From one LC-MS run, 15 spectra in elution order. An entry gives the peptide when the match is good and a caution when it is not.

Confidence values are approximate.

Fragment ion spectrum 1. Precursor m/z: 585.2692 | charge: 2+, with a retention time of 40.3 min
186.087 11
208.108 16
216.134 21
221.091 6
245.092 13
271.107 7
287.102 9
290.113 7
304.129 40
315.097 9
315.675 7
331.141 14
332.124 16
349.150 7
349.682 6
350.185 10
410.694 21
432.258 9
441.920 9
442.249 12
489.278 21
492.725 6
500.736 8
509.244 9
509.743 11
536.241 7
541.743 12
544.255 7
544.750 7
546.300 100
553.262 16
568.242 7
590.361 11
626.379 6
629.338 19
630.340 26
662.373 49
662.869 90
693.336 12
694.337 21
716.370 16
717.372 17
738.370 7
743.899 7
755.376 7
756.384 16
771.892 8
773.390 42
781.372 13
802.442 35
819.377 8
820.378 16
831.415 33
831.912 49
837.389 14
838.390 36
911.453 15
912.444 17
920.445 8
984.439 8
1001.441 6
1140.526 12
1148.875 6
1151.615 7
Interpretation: NAYGSMGGGSLR
Chance of being right: 90%
Other candidates: none
Precursor mass error: -4.8 ppm | Cleavages seen: 5 of 11
Peak identities: b2 = 186.087 | b3-H2O = 331.141 | b3-NH3 = 332.124 | b3 = 349.150 | y4 = 432.258 | y5 = 489.278 | y6 = 546.300

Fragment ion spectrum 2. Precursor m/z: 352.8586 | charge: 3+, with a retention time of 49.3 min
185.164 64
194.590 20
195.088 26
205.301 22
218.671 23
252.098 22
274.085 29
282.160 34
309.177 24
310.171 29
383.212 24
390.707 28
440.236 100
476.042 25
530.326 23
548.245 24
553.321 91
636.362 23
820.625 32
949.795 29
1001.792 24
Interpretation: IVGSM[+15.9949]IGHAR
Chance of being right: 90%
Other candidates: none
Precursor mass error: -0.6 ppm | Cleavages seen: 3 of 9
Peak identities: a2 = 185.164 | y3 = 383.212 | y4 = 440.236 | y5 = 553.321 | y6-CH4SO = 636.362

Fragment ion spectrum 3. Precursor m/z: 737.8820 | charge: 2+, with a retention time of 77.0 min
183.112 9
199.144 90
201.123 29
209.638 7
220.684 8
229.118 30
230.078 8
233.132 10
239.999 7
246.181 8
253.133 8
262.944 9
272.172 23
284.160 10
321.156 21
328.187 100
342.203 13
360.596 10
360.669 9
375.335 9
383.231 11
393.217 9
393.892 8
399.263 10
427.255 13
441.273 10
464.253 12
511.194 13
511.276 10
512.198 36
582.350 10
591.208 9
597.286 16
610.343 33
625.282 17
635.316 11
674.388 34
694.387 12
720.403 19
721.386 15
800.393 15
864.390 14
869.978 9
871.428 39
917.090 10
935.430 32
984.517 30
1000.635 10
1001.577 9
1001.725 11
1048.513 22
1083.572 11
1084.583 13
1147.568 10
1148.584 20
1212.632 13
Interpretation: VVEVLANDNQM[+15.9949]VK
Chance of being right: 99%
Other candidates: none
Precursor mass error: -0.2 ppm | Cleavages seen: 8 of 12
Peak identities: b2 = 199.144 | y2 = 246.181 | b3 = 328.187 | internal EVL = 342.203 | y3 = 393.217 | a4 = 399.263 | b4 = 427.255 | internal VEVL = 441.273 | y5 = 635.316 | y7-CH4SO = 800.393 | y7 = 864.390 | y8-CH4SO = 871.428 | y8 = 935.430 | y9-CH4SO = 984.517 | y9 = 1048.513 | y10 = 1147.568

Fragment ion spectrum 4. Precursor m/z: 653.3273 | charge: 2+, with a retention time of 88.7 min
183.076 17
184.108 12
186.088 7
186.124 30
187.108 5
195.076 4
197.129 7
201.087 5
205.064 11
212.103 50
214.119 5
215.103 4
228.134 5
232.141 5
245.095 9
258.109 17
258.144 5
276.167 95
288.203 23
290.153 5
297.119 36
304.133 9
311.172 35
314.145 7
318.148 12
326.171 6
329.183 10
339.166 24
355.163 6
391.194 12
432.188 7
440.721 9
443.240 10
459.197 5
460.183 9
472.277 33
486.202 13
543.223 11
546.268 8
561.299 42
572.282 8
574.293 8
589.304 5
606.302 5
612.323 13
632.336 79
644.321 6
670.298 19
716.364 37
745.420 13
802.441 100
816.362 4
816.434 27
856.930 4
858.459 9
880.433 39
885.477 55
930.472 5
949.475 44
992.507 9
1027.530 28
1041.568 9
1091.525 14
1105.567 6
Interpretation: EAGVM[+15.9949]GLAGIDTR
Chance of being right: 99%
Other candidates: none
Precursor mass error: +0.5 ppm | Cleavages seen: 9 of 12
Peak identities: b2-H2O = 183.076 | b2 = 201.087 | internal M[+15.9949]G = 205.064 | internal AGV = 228.134 | b3 = 258.109 | y2 = 276.167 | internal GVM[+15.9949] = 304.133 | internal M[+15.9949]GL = 318.148 | b4-H2O = 339.166 | y3 = 391.194 | b5-H2O = 486.202 | b6-H2O = 543.223 | y5 = 561.299 | y6 = 632.336 | precursor-H2O(2+) = 644.321 | y7 = 745.420 | y8 = 802.441 | y9-CH4SO = 885.477 | y9 = 949.475 | y11-CH4SO = 1041.568 | y11 = 1105.567
Probable co-eluting peptide: NVPNPIYM[+15.9949]QGR/2 at m/z 652.83, with b2 = 214.119 | y2 = 232.141 | b3 = 311.172 | y5 = 670.298 | y7 = 880.433 | y9 = 1091.525

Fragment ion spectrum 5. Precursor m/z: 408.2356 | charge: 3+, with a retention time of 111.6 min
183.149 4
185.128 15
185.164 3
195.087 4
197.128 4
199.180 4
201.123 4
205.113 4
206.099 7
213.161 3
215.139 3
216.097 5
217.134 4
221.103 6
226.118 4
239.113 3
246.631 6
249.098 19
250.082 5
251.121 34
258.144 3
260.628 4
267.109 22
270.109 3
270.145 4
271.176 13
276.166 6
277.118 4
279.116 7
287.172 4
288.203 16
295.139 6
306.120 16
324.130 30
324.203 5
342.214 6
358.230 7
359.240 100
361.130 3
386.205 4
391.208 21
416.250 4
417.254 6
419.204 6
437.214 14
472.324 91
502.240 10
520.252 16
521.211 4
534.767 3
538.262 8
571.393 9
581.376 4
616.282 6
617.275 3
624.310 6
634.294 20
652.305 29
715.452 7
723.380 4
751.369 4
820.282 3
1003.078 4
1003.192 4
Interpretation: EHGITNVLALR
Chance of being right: 99%
Other candidates: none
Precursor mass error: +1.6 ppm | Cleavages seen: 8 of 10
Peak identities: internal LA = 185.128 | internal VL-CO = 185.164 | internal HG = 195.087 | internal IT-H2O = 197.128 | internal VL = 213.161 | internal IT = 215.139 | internal TN = 216.097 | a2 = 239.113 | b2-H2O = 249.098 | b5-H2O(2+) = 260.628 | b2 = 267.109 | y2-NH3 = 271.176 | y2 = 288.203 | b3-H2O = 306.120 | b3 = 324.130 | y3-NH3 = 342.214 | y3 = 359.240 | internal GITN = 386.205 | b4-H2O = 419.204 | b4 = 437.214 | y4 = 472.324 | b5-H2O = 520.252 | b5 = 538.262 | y5 = 571.393 | a6 = 624.310 | b6-H2O = 634.294 | b6 = 652.305 | a7 = 723.380 | b7 = 751.369

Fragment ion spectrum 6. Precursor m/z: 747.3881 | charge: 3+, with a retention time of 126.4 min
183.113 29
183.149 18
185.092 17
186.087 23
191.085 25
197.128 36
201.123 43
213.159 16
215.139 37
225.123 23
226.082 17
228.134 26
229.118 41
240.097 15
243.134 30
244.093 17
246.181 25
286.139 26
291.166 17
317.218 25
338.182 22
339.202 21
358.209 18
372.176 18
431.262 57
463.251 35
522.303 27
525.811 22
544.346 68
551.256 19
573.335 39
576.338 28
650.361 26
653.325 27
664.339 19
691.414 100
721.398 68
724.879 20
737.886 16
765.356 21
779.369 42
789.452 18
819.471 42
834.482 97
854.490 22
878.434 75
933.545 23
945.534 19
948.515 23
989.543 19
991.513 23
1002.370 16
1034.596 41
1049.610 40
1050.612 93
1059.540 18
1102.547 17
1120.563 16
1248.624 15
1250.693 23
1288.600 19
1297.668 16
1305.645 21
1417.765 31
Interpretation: LDGVETAHPFVEGQAIITASGK
Chance of being right: 90%
Other candidates: none
Precursor mass error: -2.7 ppm | Cleavages seen: 7 of 21
Peak identities: a2 = 201.123 | b2 = 229.118 | b3 = 286.139 | y3 = 291.166 | y5 = 463.251 | y6 = 576.338 | y10 = 945.534 | y14 = 1417.765

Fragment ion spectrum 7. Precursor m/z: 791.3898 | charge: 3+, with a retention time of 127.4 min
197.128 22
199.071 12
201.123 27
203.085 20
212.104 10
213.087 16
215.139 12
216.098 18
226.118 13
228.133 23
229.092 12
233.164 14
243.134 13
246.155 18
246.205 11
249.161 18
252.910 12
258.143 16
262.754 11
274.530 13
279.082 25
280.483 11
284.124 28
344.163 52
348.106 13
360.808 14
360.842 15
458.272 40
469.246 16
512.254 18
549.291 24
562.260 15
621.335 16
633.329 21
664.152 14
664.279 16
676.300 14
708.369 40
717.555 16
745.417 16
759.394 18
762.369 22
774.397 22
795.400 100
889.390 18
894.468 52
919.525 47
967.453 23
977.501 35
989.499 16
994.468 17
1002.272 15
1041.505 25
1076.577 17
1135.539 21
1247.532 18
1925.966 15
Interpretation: LYGYNNLEPAPVM[+15.9949]VSSYPVSR
Chance of being right: 90%
Other candidates: none
Precursor mass error: -1.8 ppm | Cleavages seen: 8 of 20
Peak identities: a2 = 249.161 | internal PVM[+15.9949] = 344.163 | y4 = 458.272 | y9-H2O(2+) = 512.254 | y5 = 621.335 | y6 = 708.369 | y7 = 795.400 | y8 = 894.468 | b8 = 967.453 | y9-CH4SO = 977.501 | y9 = 1041.505 | y10-CH4SO = 1076.577 | b10 = 1135.539

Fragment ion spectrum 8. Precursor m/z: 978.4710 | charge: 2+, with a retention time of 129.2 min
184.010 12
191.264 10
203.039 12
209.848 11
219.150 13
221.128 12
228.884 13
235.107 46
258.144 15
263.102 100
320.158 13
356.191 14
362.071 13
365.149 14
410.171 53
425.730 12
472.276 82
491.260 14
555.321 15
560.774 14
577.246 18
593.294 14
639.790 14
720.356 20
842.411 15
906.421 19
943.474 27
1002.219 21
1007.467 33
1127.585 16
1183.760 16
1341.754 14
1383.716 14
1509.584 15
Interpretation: DFFVGQAALTGETM[+15.9949]PVEK
Chance of being right: 90%
Other candidates: none
Precursor mass error: -3.7 ppm | Cleavages seen: 7 of 17
Peak identities: a2 = 235.107 | y2-H2O = 258.144 | b2 = 263.102 | internal VGQA = 356.191 | b3 = 410.171 | y4 = 472.276 | y10(2+) = 560.774 | y6 = 720.356 | y8 = 906.421 | y9-CH4SO = 943.474 | y9 = 1007.467 | y11-CH4SO = 1127.585 | y14-CH4SO = 1383.716

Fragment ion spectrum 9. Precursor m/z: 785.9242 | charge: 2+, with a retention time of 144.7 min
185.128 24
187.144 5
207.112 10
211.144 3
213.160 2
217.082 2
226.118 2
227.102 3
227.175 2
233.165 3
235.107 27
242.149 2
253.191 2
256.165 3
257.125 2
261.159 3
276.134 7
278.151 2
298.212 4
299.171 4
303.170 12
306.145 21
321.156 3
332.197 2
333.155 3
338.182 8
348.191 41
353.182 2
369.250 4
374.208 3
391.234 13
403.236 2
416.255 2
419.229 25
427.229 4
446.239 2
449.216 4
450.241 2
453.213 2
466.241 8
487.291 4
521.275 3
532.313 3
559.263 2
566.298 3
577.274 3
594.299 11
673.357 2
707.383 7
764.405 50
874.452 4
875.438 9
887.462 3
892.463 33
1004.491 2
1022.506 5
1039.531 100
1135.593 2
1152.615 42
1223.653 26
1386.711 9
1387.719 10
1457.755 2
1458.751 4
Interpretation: IAYAIFQGLQQYR
Chance of being right: 99%
Other candidates: none
Precursor mass error: +2.2 ppm | Cleavages seen: 11 of 12
Peak identities: b2 = 185.128 | internal AY-CO = 207.112 | internal IF-CO = 233.165 | internal AY = 235.107 | internal LQ = 242.149 | internal QQ = 257.125 | internal IF = 261.159 | internal FQ = 276.134 | internal QGL = 299.171 | internal AYA = 306.145 | y2-NH3 = 321.156 | internal AIF = 332.197 | internal FQG = 333.155 | y2 = 338.182 | b3 = 348.191 | a4 = 391.234 | b4 = 419.229 | internal QGLQ = 427.229 | internal IFQG = 446.239 | y3-NH3 = 449.216 | y3 = 466.241 | b5 = 532.313 | y4-NH3 = 577.274 | y4 = 594.299 | y5 = 707.383 | y6 = 764.405 | y7-NH3 = 875.438 | y7 = 892.463 | y8-NH3 = 1022.506 | y8 = 1039.531 | y9-NH3 = 1135.593 | y9 = 1152.615 | y10 = 1223.653 | y11 = 1386.711 | y11 iso1 = 1387.719 | y12 = 1457.755 | y12 iso1 = 1458.751

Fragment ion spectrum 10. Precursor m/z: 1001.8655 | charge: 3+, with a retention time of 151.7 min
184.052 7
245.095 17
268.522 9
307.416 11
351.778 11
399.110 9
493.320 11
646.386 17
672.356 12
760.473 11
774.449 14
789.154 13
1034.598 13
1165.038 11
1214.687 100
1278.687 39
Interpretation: ATSGTKPAIVETGAEVNVPM[+15.9949]FIQTGSIIR
Chance of being right: 60%
Other candidates: other (confidence 40%)
Peak identities: y6 = 646.386 | y7 = 774.449 | y9 = 1034.598 | y11-CH4SO = 1214.687 | y11 = 1278.687

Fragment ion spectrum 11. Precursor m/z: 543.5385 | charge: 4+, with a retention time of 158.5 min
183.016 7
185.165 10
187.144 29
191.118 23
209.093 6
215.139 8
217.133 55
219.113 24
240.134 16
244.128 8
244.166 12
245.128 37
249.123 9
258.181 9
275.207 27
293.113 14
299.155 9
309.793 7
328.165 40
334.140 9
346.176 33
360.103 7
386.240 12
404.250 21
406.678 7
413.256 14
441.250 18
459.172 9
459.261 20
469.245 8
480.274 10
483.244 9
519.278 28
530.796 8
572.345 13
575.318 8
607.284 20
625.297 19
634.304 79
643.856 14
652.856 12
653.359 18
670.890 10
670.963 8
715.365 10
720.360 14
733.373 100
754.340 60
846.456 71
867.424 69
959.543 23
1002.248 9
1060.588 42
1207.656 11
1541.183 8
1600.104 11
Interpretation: FADKYELPFTLLVDDEKK
Chance of being right: 99%
Other candidates: none
Precursor mass error: +2.3 ppm | Cleavages seen: 14 of 17
Peak identities: internal TL-CO = 187.144 | a2 = 191.118 | internal TL = 215.139 | b2 = 219.113 | internal DK = 244.128 | y6(3+) = 245.128 | internal FT = 249.123 | y2-NH3 = 258.181 | y2 = 275.207 | internal YE = 293.113 | internal PFT-H2O = 328.165 | b3 = 334.140 | internal PFT = 346.176 | internal DDE = 360.103 | y3-H2O = 386.240 | y3 = 404.250 | internal VDDE = 459.172 | internal LPFT = 459.261 | y8(2+) = 480.274 | y4 = 519.278 | y9(2+) = 530.796 | internal PFTLL = 572.345 | b5-H2O = 607.284 | b5 = 625.297 | y5 = 634.304 | y11-H2O(2+) = 643.856 | y11(2+) = 652.856 | y11(2+) iso1 = 653.359 | y6-H2O = 715.365 | y6 = 733.373 | b6 = 754.340 | y7 = 846.456 | b7 = 867.424 | y8 = 959.543 | y9 = 1060.588 | y10 = 1207.656

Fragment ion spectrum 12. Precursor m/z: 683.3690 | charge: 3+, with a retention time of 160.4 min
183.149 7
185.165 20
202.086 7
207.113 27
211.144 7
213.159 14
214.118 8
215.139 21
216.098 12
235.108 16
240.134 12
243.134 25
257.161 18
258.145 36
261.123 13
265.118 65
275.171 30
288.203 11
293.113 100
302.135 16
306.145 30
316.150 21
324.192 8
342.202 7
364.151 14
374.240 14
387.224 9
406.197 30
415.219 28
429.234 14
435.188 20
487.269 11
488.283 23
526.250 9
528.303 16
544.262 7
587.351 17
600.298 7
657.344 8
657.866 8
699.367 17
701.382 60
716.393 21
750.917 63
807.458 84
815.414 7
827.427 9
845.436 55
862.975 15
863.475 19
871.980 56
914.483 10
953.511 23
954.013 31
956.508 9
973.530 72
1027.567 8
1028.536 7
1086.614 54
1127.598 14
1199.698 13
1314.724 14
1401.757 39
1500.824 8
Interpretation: AAYELVSDIIKEEVNVQK
Chance of being right: 99%
Other candidates: none
Precursor mass error: +0.7 ppm | Cleavages seen: 15 of 17
Peak identities: internal LV-CO = 185.165 | internal AY-CO = 207.113 | internal LV = 213.159 | internal VN = 214.118 | internal EL-CO = 215.139 | internal AY = 235.108 | internal EL = 243.134 | y2-H2O = 257.161 | y2-NH3 = 258.145 | internal YE-CO = 265.118 | y2 = 275.171 | internal YE = 293.113 | internal VSD = 302.135 | b3 = 306.145 | internal SDI = 316.150 | internal ELV-H2O = 324.192 | internal ELV = 342.202 | internal AYE = 364.151 | y3 = 374.240 | internal YEL = 406.197 | internal LVSD = 415.219 | internal ELVS = 429.234 | b4 = 435.188 | y8(2+) = 487.269 | y4 = 488.283 | y5 = 587.351 | y11(2+) = 657.866 | y6-NH3 = 699.367 | y12(2+) = 701.382 | y6 = 716.393 | y13(2+) = 750.917 | y14(2+) = 807.458 | y7-H2O = 827.427 | y7 = 845.436 | y15-H2O(2+) = 862.975 | y15-H2O(2+) iso1 = 863.475 | y15(2+) = 871.980 | y16(2+) = 953.511 | y16(2+) iso1 = 954.013 | y8-NH3 = 956.508 | y8 = 973.530 | y9 = 1086.614 | y10 = 1199.698 | y11 = 1314.724 | y12 = 1401.757 | y13 = 1500.824

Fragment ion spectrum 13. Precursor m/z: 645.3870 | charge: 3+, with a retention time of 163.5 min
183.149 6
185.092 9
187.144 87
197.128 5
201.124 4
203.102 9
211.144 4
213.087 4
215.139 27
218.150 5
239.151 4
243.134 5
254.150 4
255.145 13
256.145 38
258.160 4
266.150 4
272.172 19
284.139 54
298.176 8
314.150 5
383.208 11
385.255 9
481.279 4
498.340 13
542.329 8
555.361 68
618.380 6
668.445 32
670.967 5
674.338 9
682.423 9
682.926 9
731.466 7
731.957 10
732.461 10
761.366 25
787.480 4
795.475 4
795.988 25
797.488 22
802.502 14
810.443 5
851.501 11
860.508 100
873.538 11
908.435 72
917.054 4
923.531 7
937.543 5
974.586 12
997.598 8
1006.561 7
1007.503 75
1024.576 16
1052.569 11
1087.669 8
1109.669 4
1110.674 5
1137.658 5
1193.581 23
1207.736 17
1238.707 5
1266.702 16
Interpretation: TLEQVRPISIELGLIPR
Chance of being right: 99%
Other candidates: none
Precursor mass error: +1.6 ppm | Cleavages seen: 14 of 16
Peak identities: internal PI-CO = 183.149 | a2 = 187.144 | b2-H2O = 197.128 | internal IS = 201.124 | internal PI = 211.144 | b2 = 215.139 | internal LE = 243.134 | y2-NH3 = 255.145 | y2 = 272.172 | internal PIS = 298.176 | y3 = 385.255 | y4 = 498.340 | y5 = 555.361 | y6 = 668.445 | y12(2+) = 682.423 | y12(2+) iso1 = 682.926 | y13(2+) = 731.957 | y13(2+) iso1 = 732.461 | y14-NH3(2+) = 787.480 | y14(2+) = 795.988 | y7 = 797.488 | y15-H2O(2+) = 851.501 | y15(2+) = 860.508 | y16(2+) = 917.054 | b8 = 937.543 | y9 = 997.598 | b9-H2O = 1006.561 | b9 = 1024.576 | a10 = 1109.669 | a10 iso1 = 1110.674 | b10 = 1137.658 | y11 = 1207.736 | a11 = 1238.707 | b11 = 1266.702
Probable co-eluting peptide: TTLTAAITSVLAK/2 at m/z 645.39, with b2 = 203.102 | y2 = 218.150 | y6 = 618.380 | y7 = 731.466 | y8 = 802.502 | y9 = 873.538 | y10 = 974.586 | y11 = 1087.669

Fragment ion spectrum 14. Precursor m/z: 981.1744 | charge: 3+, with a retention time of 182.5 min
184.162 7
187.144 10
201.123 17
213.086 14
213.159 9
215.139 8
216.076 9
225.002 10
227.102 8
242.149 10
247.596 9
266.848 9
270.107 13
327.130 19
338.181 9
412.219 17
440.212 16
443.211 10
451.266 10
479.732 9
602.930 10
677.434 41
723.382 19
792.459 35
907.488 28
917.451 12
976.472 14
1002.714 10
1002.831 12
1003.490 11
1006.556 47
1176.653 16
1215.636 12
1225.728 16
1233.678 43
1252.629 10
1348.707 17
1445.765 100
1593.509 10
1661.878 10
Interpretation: IVDGQAQYTLMLYPDGGIVDDLIIYR
Chance of being right: 90%
Other candidates: none
Precursor mass error: +2.4 ppm | Cleavages seen: 12 of 25
Peak identities: internal TL-CO = 187.144 | internal PD = 213.086 | b2 = 213.159 | internal TL = 215.139 | internal PDG = 270.107 | internal PDGG = 327.130 | y2 = 338.181 | internal PDGGI = 440.212 | internal IVDD = 443.211 | y3 = 451.266 | y5 = 677.434 | y13(2+) = 723.382 | y6 = 792.459 | y7 = 907.488 | b9 = 976.472 | y8 = 1006.556 | y10 = 1176.653 | y11 = 1233.678 | y12 = 1348.707 | y13 = 1445.765

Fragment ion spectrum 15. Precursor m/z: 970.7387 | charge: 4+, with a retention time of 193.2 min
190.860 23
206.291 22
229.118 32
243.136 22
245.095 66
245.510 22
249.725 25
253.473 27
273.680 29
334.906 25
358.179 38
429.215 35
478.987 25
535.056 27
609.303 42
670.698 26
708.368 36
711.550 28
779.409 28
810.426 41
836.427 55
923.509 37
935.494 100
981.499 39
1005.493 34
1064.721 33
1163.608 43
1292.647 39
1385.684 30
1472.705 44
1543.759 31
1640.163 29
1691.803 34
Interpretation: ISDHGVVAGVIDEVPM[+15.9949]LAVLSAFASGEFELHNAAELR
Chance of being right: 90%
Other candidates: none
Precursor mass error: -6.6 ppm | Cleavages seen: 13 of 36
Peak identities: internal ID = 229.118 | internal EL = 243.136 | internal PM[+15.9949] = 245.095 | internal PM[+15.9949]L = 358.179 | internal PM[+15.9949]LA = 429.215 | b6 = 609.303 | b7 = 708.368 | b8 = 779.409 | y7 = 810.426 | b9 = 836.427 | y8 = 923.509 | b10 = 935.494 | y18(2+) = 981.499 | b12 = 1163.608 | b13 = 1292.647 | y12 = 1385.684 | y13 = 1472.705 | y14 = 1543.759

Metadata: The specimen is from Chlorobaculum tepidum TLS. Lysis in S-TRAP buffer, TCEP/IAA, S-TRAP digestion, C18 desalting; nanoLC (C18, 45 min gradient for globules, 180 min for cells) on Orbitrap Fusion Lumos, DDA, HCD. The digesting enzyme was trypsin. Method used for fragmentation: HCD.